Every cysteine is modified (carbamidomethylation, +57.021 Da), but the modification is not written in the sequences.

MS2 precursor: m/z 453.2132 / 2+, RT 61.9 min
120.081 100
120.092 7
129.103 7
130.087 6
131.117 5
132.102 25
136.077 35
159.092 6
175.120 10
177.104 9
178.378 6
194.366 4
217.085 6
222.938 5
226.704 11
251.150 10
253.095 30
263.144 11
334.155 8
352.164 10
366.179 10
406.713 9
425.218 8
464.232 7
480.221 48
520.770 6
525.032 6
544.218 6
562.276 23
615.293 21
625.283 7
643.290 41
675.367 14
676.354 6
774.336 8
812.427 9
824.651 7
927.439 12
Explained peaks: y1 +L at 132.102 | y2 +M at 263.144 | b2 +HD at 253.095 | b3 +V at 352.164 | b5 +GA at 480.221 | b6 +Y at 643.290 | b7 +M at 774.336 | b3-H2O at 334.155 | b6-H2O at 625.283 | a6 at 615.293 | Y immonium at 136.077
ID: HDVGAYML (98%)
Mass error: +0.6 ppm
Intensity explained: 44%
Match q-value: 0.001
Source protein: DNA-dependent protein kinase catalytic subunit (PRKDC, P78527)
Taxon: Homo sapiens
Cleavage: one end was not made by the enzyme
Residues the ladder does not order: H1-D2, G4-A5

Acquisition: The sample is from Homo sapiens. Recorded for this sample: strain: HEK293T; material: nuclear extract; extract: pull-down with biotinylated G4-containing core promoter DNA; treatment: vehicle (DMSO). Proteins were digested with trypsin. Spectra were acquired by HCD fragmentation; the instrument was Orbitrap Exploris 480.